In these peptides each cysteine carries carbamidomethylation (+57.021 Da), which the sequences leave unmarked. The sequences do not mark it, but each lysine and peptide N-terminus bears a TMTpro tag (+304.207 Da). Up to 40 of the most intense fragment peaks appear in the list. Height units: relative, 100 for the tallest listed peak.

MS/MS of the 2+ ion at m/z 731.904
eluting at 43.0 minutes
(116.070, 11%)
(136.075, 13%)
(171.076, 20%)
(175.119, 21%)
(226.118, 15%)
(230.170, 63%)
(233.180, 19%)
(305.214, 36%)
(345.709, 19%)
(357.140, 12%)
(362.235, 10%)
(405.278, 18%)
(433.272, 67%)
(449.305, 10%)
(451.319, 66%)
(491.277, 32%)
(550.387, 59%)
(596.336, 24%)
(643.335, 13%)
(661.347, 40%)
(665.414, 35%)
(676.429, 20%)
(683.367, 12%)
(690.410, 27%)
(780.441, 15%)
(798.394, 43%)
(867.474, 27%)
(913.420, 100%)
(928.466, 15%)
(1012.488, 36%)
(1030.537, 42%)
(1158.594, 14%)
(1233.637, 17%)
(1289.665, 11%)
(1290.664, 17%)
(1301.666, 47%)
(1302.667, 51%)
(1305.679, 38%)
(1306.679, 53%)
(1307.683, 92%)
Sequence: QYSDDVK, 99%
Mods: only the fixed ones; Calculated mass: 1461.7961 Da; Explained intensity: 46%; Bonds covered: 6 of 6; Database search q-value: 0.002; Protein match: Collagen alpha-3(VI) chain (COL6A3, P12111); Position in protein: 879-885; Peptide ends: one end was not made by the enzyme
Fragment matches:
(116.070, 11%) <none>
(136.075, 13%) <imm(Y)>
(171.076, 20%) <none>
(175.119, 21%) <none>
(226.118, 15%) <none>
(230.170, 63%) <none>
(233.180, 19%) <none>
(305.214, 36%) <cleaved tag>
(345.709, 19%) <none>
(357.140, 12%) <none>
(362.235, 10%) <none>
(405.278, 18%) <a1+>
(433.272, 67%) <b1+>
(449.305, 10%) <none>
(451.319, 66%) <y1+>
(491.277, 32%) <none>
(550.387, 59%) <y2+>
(596.336, 24%) <b2+>
(643.335, 13%) <none>
(661.347, 40%) <none>
(665.414, 35%) <y3+>
(676.429, 20%) <none>
(683.367, 12%) <b3+>
(690.410, 27%) <none>
(780.441, 15%) <y4+>
(798.394, 43%) <b4+>
(867.474, 27%) <y5+>
(913.420, 100%) <b5+>
(928.466, 15%) <none>
(1012.488, 36%) <b6+>
(1030.537, 42%) <y6+>
(1158.594, 14%) <none>
(1233.637, 17%) <none>
(1289.665, 11%) <none>
(1290.664, 17%) <none>
(1301.666, 47%) <none>
(1302.667, 51%) <none>
(1305.679, 38%) <none>
(1306.679, 53%) <none>
(1307.683, 92%) <none>

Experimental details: The sample material stems from Homo sapiens. Digestion was done with trypsin. Spectra were recorded on Orbitrap Exploris 480 using HCD fragmentation.